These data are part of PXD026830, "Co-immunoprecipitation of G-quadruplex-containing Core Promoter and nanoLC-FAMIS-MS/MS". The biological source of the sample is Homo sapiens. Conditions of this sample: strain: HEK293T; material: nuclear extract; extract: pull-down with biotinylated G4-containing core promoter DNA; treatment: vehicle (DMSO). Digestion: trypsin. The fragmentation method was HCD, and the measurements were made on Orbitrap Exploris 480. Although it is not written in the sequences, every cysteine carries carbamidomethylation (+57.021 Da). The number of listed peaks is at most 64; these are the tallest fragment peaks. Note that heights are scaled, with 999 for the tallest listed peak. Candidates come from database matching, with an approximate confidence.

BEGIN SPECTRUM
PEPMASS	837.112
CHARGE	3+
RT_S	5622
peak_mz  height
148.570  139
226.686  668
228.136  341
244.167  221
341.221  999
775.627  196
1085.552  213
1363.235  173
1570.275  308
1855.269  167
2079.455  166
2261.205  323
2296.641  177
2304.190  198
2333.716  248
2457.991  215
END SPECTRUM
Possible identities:
#1 LNLLAHSRPPVPEWDISQDPPK	60%
Measured neutral mass: 2508.314 Da
Fragment annotation:
- 244.167: y2 +PK
- 228.136: b2 +LN
- 341.221: b3 +L